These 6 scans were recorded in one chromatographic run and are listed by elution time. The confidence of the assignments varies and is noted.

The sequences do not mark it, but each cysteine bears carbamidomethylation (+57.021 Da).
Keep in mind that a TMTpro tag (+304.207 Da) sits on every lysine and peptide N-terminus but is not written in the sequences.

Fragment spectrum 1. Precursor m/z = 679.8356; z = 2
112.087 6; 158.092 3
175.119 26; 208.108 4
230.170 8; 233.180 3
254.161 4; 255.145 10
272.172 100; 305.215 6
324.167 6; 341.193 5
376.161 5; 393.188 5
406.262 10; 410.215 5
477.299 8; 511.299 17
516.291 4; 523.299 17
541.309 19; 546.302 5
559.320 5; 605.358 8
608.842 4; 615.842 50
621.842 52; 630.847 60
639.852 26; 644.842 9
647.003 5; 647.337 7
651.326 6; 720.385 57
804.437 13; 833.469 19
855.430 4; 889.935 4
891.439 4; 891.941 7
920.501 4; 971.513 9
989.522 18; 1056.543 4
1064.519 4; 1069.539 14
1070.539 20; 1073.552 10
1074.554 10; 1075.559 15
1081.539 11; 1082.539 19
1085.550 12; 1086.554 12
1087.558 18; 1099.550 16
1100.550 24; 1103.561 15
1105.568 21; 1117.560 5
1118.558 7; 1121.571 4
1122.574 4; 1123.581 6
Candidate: TAQDLSS[Phospho]PR, 99%
Order not fixed by the main ion series: none
Peaks accounted for:
112.087 6 = immonium R-NH3; 158.092 3 = y1-NH3
175.119 26 = y1; 208.108 4 = ?
230.170 8 = ?; 233.180 3 = ?
254.161 4 = y2-H2O; 255.145 10 = y2-NH3
272.172 100 = y2; 305.215 6 = intact tag
324.167 6 = ?; 341.193 5 = y3-H3PO4
376.161 5 = ?; 393.188 5 = ?
406.262 10 = b1; 410.215 5 = ?
477.299 8 = b2; 511.299 17 = ?
516.291 4 = ?; 523.299 17 = ?
541.309 19 = y5-H3PO4; 546.302 5 = ?
559.320 5 = ?; 605.358 8 = b3
608.842 4 = ?; 615.842 50 = ?
621.842 52 = ?; 630.847 60 = precursor-H3PO4 2+
639.852 26 = ?; 644.842 9 = ?
647.003 5 = ?; 647.337 7 = ?
651.326 6 = ?; 720.385 57 = b4
804.437 13 = ?; 833.469 19 = b5
855.430 4 = y8-H3PO4; 889.935 4 = ?
891.439 4 = ?; 891.941 7 = ?
920.501 4 = b6; 971.513 9 = ?
989.522 18 = b7-H3PO4; 1056.543 4 = ?
1064.519 4 = ?; 1069.539 14 = ?
1070.539 20 = ?; 1073.552 10 = ?
1074.554 10 = ?; 1075.559 15 = ?
1081.539 11 = ?; 1082.539 19 = ?
1085.550 12 = ?; 1086.554 12 = ?
1087.558 18 = ?; 1099.550 16 = ?
1100.550 24 = ?; 1103.561 15 = ?
1105.568 21 = ?; 1117.560 5 = ?
1118.558 7 = ?; 1121.571 4 = ?
1122.574 4 = ?; 1123.581 6 = ?

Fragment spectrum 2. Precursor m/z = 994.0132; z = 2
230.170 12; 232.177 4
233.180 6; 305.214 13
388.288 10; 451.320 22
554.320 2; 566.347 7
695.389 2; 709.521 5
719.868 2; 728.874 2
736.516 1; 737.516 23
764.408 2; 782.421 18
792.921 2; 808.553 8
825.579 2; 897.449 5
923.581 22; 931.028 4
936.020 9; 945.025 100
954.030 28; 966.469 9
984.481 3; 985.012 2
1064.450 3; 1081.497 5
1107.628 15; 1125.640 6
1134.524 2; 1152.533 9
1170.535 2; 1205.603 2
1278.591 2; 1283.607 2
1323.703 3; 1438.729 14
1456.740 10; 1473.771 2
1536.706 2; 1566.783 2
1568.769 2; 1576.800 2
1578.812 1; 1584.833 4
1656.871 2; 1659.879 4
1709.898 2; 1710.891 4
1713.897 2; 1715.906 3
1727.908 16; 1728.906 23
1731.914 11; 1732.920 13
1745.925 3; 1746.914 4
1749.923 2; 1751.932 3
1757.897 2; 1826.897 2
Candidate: KADS[Phospho]DSEDK, 99%
Order not fixed by the main ion series: none
Peaks accounted for:
230.170 12 = ?; 232.177 4 = ?
233.180 6 = ?; 305.214 13 = intact tag
388.288 10 = ?; 451.320 22 = y1
554.320 2 = b5-H3PO4 2+; 566.347 7 = y2
695.389 2 = y3; 709.521 5 = a1
719.868 2 = b8-H3PO4 2+; 728.874 2 = ?
736.516 1 = ?; 737.516 23 = b1
764.408 2 = y4-H2O; 782.421 18 = y4
792.921 2 = ?; 808.553 8 = b2
825.579 2 = ?; 897.449 5 = y5
923.581 22 = b3; 931.028 4 = ?
936.020 9 = ?; 945.025 100 = precursor-H3PO4 2+
954.030 28 = ?; 966.469 9 = y6-H3PO4
984.481 3 = ?; 985.012 2 = precursor-H2O 2+
1064.450 3 = y6; 1081.497 5 = y7-H3PO4
1107.628 15 = b5-H3PO4; 1125.640 6 = ?
1134.524 2 = ?; 1152.533 9 = y8-H3PO4
1170.535 2 = ?; 1205.603 2 = b5
1278.591 2 = ?; 1283.607 2 = ?
1323.703 3 = b7-H3PO4; 1438.729 14 = b8-H3PO4
1456.740 10 = ?; 1473.771 2 = ?
1536.706 2 = b8; 1566.783 2 = ?
1568.769 2 = ?; 1576.800 2 = ?
1578.812 1 = ?; 1584.833 4 = ?
1656.871 2 = ?; 1659.879 4 = ?
1709.898 2 = ?; 1710.891 4 = ?
1713.897 2 = ?; 1715.906 3 = ?
1727.908 16 = ?; 1728.906 23 = ?
1731.914 11 = ?; 1732.920 13 = ?
1745.925 3 = ?; 1746.914 4 = ?
1749.923 2 = ?; 1751.932 3 = ?
1757.897 2 = ?; 1826.897 2 = ?

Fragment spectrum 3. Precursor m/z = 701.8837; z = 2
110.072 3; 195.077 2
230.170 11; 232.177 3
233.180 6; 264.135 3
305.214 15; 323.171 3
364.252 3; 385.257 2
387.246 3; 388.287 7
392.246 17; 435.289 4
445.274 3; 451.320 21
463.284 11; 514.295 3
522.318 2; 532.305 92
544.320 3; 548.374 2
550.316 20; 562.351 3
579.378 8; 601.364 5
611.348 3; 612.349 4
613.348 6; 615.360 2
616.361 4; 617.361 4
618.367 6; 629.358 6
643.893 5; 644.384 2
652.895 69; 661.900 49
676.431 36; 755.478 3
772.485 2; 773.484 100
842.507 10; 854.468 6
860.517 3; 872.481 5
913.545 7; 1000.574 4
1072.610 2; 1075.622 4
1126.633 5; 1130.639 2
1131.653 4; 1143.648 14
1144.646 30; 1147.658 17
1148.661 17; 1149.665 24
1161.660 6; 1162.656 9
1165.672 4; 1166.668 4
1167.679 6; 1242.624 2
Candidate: SAS[Phospho]PPQK, 99%
Order not fixed by the main ion series: none
Peaks accounted for:
110.072 3 = ?; 195.077 2 = ?
230.170 11 = ?; 232.177 3 = ?
233.180 6 = ?; 264.135 3 = ?
305.214 15 = intact tag; 323.171 3 = internal-PPQ
364.252 3 = a1; 385.257 2 = ?
387.246 3 = y4 2+; 388.287 7 = ?
392.246 17 = b1; 435.289 4 = a2
445.274 3 = b2-H2O; 451.320 21 = y1
463.284 11 = b2; 514.295 3 = ?
522.318 2 = ?; 532.305 92 = b3-H3PO4
544.320 3 = ?; 548.374 2 = ?
550.316 20 = ?; 562.351 3 = y2-NH3
579.378 8 = y2; 601.364 5 = ?
611.348 3 = ?; 612.349 4 = ?
613.348 6 = ?; 615.360 2 = ?
616.361 4 = ?; 617.361 4 = ?
618.367 6 = ?; 629.358 6 = b4-H3PO4
643.893 5 = ?; 644.384 2 = ?
652.895 69 = precursor-H3PO4 2+; 661.900 49 = ?
676.431 36 = y3; 755.478 3 = y4-H2O
772.485 2 = ?; 773.484 100 = y4
842.507 10 = y5-H3PO4; 854.468 6 = b6-H3PO4
860.517 3 = ?; 872.481 5 = ?
913.545 7 = y6-H3PO4; 1000.574 4 = ?
1072.610 2 = ?; 1075.622 4 = ?
1126.633 5 = ?; 1130.639 2 = ?
1131.653 4 = ?; 1143.648 14 = ?
1144.646 30 = ?; 1147.658 17 = ?
1148.661 17 = ?; 1149.665 24 = ?
1161.660 6 = ?; 1162.656 9 = ?
1165.672 4 = ?; 1166.668 4 = ?
1167.679 6 = ?; 1242.624 2 = ?

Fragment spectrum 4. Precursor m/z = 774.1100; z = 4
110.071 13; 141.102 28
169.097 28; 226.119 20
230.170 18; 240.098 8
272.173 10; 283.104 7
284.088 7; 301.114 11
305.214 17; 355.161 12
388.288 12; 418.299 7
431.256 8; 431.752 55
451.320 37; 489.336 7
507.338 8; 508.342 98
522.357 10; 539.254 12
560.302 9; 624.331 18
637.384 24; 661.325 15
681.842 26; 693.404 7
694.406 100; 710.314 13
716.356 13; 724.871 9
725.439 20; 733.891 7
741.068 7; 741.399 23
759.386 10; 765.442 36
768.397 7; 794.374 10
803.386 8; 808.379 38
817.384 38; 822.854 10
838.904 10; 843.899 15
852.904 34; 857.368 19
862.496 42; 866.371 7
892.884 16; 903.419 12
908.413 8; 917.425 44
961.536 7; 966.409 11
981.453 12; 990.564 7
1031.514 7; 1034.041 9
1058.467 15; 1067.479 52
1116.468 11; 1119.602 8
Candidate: LGRETEEQDS[Phospho]DSAEQGDPAGEGK, 95%; LGRETEEQDSDS[Phospho]AEQGDPAGEGK, 5%
Localization is not certain.
Order not fixed by the main ion series: G2-T5, S10-D11, A13-E14, Q15-D17
Peaks accounted for (best match):
110.071 13 = ?; 141.102 28 = internal-PA-CO
169.097 28 = internal-PA; 226.119 20 = internal-PAG
230.170 18 = ?; 240.098 8 = ?
272.173 10 = ?; 283.104 7 = ?
284.088 7 = ?; 301.114 11 = internal-QGD
305.214 17 = intact tag; 355.161 12 = internal-PAGE
388.288 12 = ?; 418.299 7 = b1
431.256 8 = b5 2+; 431.752 55 = y6 2+
451.320 37 = y1; 489.336 7 = ?
507.338 8 = ?; 508.342 98 = y2
522.357 10 = ?; 539.254 12 = ?
560.302 9 = b7 2+; 624.331 18 = b8 2+
637.384 24 = y3; 661.325 15 = ?
681.842 26 = b9 2+; 693.404 7 = ?
694.406 100 = y4; 710.314 13 = ?
716.356 13 = b10-H3PO4 2+; 724.871 9 = ?
725.439 20 = ?; 733.891 7 = ?
741.068 7 = ?; 741.399 23 = ?
759.386 10 = ?; 765.442 36 = y5
768.397 7 = ?; 794.374 10 = ?
803.386 8 = ?; 808.379 38 = ?
817.384 38 = b12-H3PO4 2+; 822.854 10 = b11 2+
838.904 10 = ?; 843.899 15 = ?
852.904 34 = b13-H3PO4 2+; 857.368 19 = b12-H2O 2+
862.496 42 = y6; 866.371 7 = b12 2+
892.884 16 = b13-H2O 2+; 903.419 12 = ?
908.413 8 = ?; 917.425 44 = b14-H3PO4 2+
961.536 7 = ?; 966.409 11 = b14 2+
981.453 12 = b15-H3PO4 2+; 990.564 7 = ?
1031.514 7 = ?; 1034.041 9 = ?
1058.467 15 = ?; 1067.479 52 = b17-H3PO4 2+
1116.468 11 = b17 2+; 1119.602 8 = b7

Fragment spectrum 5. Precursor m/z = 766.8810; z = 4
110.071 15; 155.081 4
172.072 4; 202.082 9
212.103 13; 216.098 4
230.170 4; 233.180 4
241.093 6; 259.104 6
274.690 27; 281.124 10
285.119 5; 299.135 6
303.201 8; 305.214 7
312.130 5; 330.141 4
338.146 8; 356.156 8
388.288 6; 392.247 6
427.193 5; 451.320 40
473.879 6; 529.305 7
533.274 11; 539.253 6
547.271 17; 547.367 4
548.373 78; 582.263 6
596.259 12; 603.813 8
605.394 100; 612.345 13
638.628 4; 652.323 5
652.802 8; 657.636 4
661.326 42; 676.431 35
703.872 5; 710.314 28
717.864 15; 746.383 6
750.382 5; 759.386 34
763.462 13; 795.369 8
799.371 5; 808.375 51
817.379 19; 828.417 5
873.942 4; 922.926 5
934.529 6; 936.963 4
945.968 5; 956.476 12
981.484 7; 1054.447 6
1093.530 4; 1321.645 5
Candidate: SHTS[Phospho]EGAHLDITPNSGAAGNSAGPK, 80%; SHT[Phospho]SEGAHLDITPNSGAAGNSAGPK, 15%
Localization is not certain.
Peaks accounted for (best match):
110.071 15 = immonium H; 155.081 4 = internal-GP
172.072 4 = internal-GN; 202.082 9 = internal-NS
212.103 13 = internal-PN; 216.098 4 = internal-SGA
230.170 4 = ?; 233.180 4 = ?
241.093 6 = internal-NSG-H2O; 259.104 6 = internal-NSG
274.690 27 = y2 2+; 281.124 10 = internal-PNS-H2O
285.119 5 = ?; 299.135 6 = internal-PNS
303.201 8 = y3 2+; 305.214 7 = intact tag
312.130 5 = ?; 330.141 4 = internal-NSGA
338.146 8 = ?; 356.156 8 = internal-PNSG
388.288 6 = ?; 392.247 6 = b1
427.193 5 = internal-PNSGA; 451.320 40 = y1
473.879 6 = b10 3+; 529.305 7 = b2
533.274 11 = ?; 539.253 6 = ?
547.271 17 = b8-H3PO4 2+; 547.367 4 = ?
548.373 78 = y2; 582.263 6 = ?
596.259 12 = b8 2+; 603.813 8 = b9-H3PO4 2+
605.394 100 = y3; 612.345 13 = b3-H2O
638.628 4 = ?; 652.323 5 = ?
652.802 8 = b9 2+; 657.636 4 = ?
661.326 42 = b10-H3PO4 2+; 676.431 35 = y4
703.872 5 = ?; 710.314 28 = b10 2+
717.864 15 = b11-H3PO4 2+; 746.383 6 = ?
750.382 5 = ?; 759.386 34 = ?
763.462 13 = y5; 795.369 8 = ?
799.371 5 = ?; 808.375 51 = b12-H2O 2+
817.379 19 = b12 2+; 828.417 5 = b5-H3PO4
873.942 4 = b14-H3PO4 2+; 922.926 5 = b14 2+
934.529 6 = y7; 936.963 4 = ?
945.968 5 = b16-H3PO4 2+; 956.476 12 = b7-H3PO4
981.484 7 = b17-H3PO4 2+; 1054.447 6 = b7
1093.530 4 = b8-H3PO4; 1321.645 5 = b10-H3PO4

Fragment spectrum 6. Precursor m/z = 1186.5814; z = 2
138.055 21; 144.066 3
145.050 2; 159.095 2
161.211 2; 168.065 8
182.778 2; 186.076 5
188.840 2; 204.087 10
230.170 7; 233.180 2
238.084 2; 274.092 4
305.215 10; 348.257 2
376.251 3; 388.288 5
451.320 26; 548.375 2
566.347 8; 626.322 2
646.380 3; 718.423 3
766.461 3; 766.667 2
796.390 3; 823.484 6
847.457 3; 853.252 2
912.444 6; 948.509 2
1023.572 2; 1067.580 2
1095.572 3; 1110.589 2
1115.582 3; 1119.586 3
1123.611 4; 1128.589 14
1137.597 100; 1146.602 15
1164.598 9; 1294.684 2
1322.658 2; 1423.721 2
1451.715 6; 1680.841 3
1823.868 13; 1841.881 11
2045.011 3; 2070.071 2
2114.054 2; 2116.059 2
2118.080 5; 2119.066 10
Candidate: QERETFS[Phospho]SAEGTVDK, 95%
Order not fixed by the main ion series: Q1-R3, A9-E10, T12-V13
Peaks accounted for:
138.055 21 = ?; 144.066 3 = ?
145.050 2 = ?; 159.095 2 = ?
161.211 2 = ?; 168.065 8 = ?
182.778 2 = ?; 186.076 5 = ?
188.840 2 = ?; 204.087 10 = ?
230.170 7 = ?; 233.180 2 = ?
238.084 2 = ?; 274.092 4 = ?
305.215 10 = intact tag; 348.257 2 = ?
376.251 3 = ?; 388.288 5 = ?
451.320 26 = y1; 548.375 2 = ?
566.347 8 = y2; 626.322 2 = b8-H3PO4 2+
646.380 3 = ?; 718.423 3 = b3
766.461 3 = y4; 766.667 2 = ?
796.390 3 = ?; 823.484 6 = y5
847.457 3 = b4; 853.252 2 = ?
912.444 6 = b14-H3PO4 2+; 948.509 2 = b5
1023.572 2 = y7; 1067.580 2 = a6
1095.572 3 = b6; 1110.589 2 = y8
1115.582 3 = ?; 1119.586 3 = ?
1123.611 4 = ?; 1128.589 14 = ?
1137.597 100 = precursor-H3PO4 2+; 1146.602 15 = ?
1164.598 9 = b7-H3PO4; 1294.684 2 = ?
1322.658 2 = b9-H3PO4; 1423.721 2 = ?
1451.715 6 = b10-H3PO4; 1680.841 3 = ?
1823.868 13 = b14-H3PO4; 1841.881 11 = ?
2045.011 3 = ?; 2070.071 2 = ?
2114.054 2 = ?; 2116.059 2 = ?
2118.080 5 = ?; 2119.066 10 = ?

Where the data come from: The material is from Homo sapiens. CSK lysis, reduction/alkylation, LysC/trypsin digestion, TMTpro 16plex labelling, pooling, high pH reversed-phase fractionation, Fe-NTA phosphopeptide enrichment; nanoLC on Aurora C18, 100 min gradient, Orbitrap Exploris 480 turboTMTpro, HCD. Experimental condition: strain: HEC-50B; material: cells; time: 12 days culture; extract: phosphopeptides (Fe-NTA enrichment); mixed conditions: wild type and MAPK14 knockout, 2D monolayer and 3D spheroid; fraction: 4. The protease used was trypsin. Spectra were recorded on Orbitrap Exploris 480 using HCD fragmentation.